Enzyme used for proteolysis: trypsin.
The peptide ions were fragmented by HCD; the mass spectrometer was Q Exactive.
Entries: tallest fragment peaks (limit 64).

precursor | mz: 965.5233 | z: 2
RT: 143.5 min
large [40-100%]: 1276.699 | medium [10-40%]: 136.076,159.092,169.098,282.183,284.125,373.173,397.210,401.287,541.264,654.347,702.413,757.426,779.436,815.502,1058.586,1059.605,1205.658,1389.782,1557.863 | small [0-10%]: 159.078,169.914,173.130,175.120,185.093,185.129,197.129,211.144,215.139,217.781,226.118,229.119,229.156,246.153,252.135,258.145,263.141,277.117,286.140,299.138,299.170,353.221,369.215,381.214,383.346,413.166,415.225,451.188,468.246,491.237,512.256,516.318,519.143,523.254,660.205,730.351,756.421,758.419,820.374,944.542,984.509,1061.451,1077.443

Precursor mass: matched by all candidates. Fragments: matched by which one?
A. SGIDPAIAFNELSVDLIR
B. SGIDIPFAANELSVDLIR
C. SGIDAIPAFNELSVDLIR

Answer: A, SGIDPAIAFNELSVDLIR. Number of matched b and y ions: 16 for A, 11 for B and 14 for C.

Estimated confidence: 0.99
What each peak is:
* 175.120 = y_1
* 401.287 = y_3
* 516.318 = y_4
* 702.413 = y_6
* 815.502 = y_7
* 944.542 = y_8
* 1058.586 = y_9
* 1205.658 = y_10
* 1276.699 = y_11
* 1389.782 = y_12
* 1557.863 = y_14
* 779.436 = y_14^2
* 258.145 = b_3
* 373.173 = b_4
* 541.264 = b_6
* 654.347 = b_7
* 523.254 = b_6-18
* 169.098 = internal-PA
* 185.129 = internal-AI
* 229.119 = internal-ID
* 282.183 = internal-PAI
* 284.125 = internal-DPA
* 286.140 = internal-GID
* 353.221 = internal-PAIA
* 397.210 = internal-IDPA